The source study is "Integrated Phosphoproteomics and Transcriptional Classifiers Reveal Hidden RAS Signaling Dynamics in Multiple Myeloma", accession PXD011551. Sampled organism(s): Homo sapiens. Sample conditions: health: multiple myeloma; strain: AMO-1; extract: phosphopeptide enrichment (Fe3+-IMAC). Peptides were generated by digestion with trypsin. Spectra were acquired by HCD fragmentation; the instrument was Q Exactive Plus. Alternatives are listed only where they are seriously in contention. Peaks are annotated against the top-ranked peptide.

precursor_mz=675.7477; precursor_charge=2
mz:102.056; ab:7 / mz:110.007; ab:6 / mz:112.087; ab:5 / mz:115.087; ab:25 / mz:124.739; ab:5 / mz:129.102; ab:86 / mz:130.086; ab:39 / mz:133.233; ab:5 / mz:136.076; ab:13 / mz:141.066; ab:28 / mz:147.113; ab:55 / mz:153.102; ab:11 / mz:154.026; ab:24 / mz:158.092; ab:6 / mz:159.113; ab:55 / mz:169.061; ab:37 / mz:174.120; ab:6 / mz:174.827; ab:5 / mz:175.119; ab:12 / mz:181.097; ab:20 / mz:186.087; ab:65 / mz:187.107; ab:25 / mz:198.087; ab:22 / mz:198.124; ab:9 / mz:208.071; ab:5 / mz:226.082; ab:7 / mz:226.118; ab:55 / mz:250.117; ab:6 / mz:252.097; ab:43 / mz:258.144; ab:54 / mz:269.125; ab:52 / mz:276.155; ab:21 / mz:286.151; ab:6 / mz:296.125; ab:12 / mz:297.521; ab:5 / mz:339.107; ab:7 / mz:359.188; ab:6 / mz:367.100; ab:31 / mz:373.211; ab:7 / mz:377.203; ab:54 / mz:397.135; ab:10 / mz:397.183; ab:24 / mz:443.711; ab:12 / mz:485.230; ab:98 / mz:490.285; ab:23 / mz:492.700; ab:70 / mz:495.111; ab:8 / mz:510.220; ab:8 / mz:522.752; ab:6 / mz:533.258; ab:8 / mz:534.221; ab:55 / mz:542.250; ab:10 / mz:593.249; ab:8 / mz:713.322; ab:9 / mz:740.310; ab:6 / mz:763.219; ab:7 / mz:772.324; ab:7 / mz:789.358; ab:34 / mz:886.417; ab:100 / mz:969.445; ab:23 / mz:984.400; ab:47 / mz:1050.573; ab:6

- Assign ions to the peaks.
  y1 +K 147.113, y2 +E 276.155, y3 +T 377.203, y4 +I 490.285, y8 984.400, y8(2+) 492.700, b2 +AN 186.087, b3 +T(ph) 367.100, y1-H2O 129.102, y1-NH3 130.086, y2-H2O 258.144, y3-H2O 359.188, y7-H3PO4 789.358, y8-H3PO4 886.417, y8-H3PO4(2+) 443.711, y9-H3PO4(2+) 534.221, b2-NH3 169.061, b3-H3PO4 269.125, a2 158.092, a3 339.107, internal PDS(ph)D 495.111, imm. E 102.056

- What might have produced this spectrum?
  ANT(ph)PDS(ph)DITEK
Confidence in the match: 99%
Not ruled out: n/a

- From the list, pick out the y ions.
  y1, y2, y3, y4 and y8.